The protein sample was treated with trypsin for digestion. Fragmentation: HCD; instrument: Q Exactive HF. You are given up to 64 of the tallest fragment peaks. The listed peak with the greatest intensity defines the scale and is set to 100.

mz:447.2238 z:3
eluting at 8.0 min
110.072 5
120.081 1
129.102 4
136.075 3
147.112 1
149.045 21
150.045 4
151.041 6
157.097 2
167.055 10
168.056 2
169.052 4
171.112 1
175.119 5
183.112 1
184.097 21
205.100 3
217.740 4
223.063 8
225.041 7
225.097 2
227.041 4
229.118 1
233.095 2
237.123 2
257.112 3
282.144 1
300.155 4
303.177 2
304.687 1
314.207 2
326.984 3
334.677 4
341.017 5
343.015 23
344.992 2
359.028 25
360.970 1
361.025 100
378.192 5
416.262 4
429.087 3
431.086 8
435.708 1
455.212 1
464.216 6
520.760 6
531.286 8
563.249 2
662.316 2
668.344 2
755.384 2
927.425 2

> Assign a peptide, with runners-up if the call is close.
AK(succ)LGDSHDLQR (very strong)

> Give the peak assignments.
m/z 110.072: imm H
m/z 175.119: y1
m/z 282.144: b2-H2O
m/z 300.155: b2
m/z 303.177: y2
m/z 334.677: y5²⁺
m/z 378.192: y6²⁺
m/z 416.262: y3
m/z 435.708: y7²⁺
m/z 455.212: y8-H2O²⁺
m/z 464.216: y8²⁺
m/z 520.760: y9²⁺
m/z 531.286: y4
m/z 668.344: y5
m/z 755.384: y6
m/z 927.425: y8

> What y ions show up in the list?
y1, y2, y3, y4, y5, y6, y7, y8 and y9.

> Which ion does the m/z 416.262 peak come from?
m/z 416.262 is identified as y3, representing the last 3 residues (LQR), charge 1+.

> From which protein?
Spectrin alpha chain, non-erythrocytic 1 (Sptan1, P16546), residues 1333 to 1343.